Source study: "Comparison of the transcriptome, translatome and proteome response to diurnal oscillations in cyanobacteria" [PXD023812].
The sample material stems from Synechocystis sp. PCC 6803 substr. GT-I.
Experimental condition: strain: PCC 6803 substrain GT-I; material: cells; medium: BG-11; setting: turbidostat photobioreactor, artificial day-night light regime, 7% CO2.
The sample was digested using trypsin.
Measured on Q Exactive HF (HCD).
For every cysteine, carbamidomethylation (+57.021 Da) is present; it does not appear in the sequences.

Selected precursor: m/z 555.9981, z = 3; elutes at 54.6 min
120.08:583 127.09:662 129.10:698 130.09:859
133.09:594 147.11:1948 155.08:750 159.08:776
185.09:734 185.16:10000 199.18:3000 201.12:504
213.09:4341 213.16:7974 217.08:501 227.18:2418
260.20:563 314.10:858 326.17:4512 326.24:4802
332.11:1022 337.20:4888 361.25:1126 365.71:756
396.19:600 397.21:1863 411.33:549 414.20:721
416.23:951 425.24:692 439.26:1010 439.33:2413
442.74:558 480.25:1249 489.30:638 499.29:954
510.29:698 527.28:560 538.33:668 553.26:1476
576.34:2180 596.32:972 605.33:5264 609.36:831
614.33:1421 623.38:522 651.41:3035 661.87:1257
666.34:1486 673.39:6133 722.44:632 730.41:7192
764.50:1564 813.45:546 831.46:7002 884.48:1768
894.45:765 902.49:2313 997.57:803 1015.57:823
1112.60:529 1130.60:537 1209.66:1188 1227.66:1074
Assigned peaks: 127.09 int GP-CO; 129.10 y1-H2O; 130.09 y1-NH3; 147.11 y1; 155.08 int GP; 159.08 int TG; 185.09 int PS; 185.16 a2; 199.18 int LI-CO; 213.09 int PD; 213.16 b2; 227.18 int LI; 260.20 y2; 326.17 int LPD; 326.24 b3; 337.20 y6++; 361.25 y3; 365.71 y7++; 397.21 int PDLA; 411.33 a4; 414.20 int PSQT; 416.23 y8++; 439.26 int ILPD; 439.33 b4; 442.74 y9-H2O++; 489.30 y4; 499.29 y10-H2O++; 527.28 int PSQTI; 576.34 y5; 605.33 y12-H2O++; 614.33 y12++; 651.41 b6; 661.87 y13-H2O++; 673.39 y6; 730.41 y7; 764.50 b7; 813.45 y8-H2O; 831.46 y8; 884.48 y9-H2O; 902.49 y9; 997.57 y10-H2O; 1015.57 y10; 1112.60 y11-H2O; 1130.60 y11; 1209.66 y12-H2O; 1227.66 y12
Call: VLILPDLATGPSQTIK
Certainty: 99%
Modifications: none; Precursor error: +0.7 ppm; Share of listed intensity explained: 88%; Backbone bonds with an ion: 14 of 15; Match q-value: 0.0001; Order not shown by the fragments: V1-L2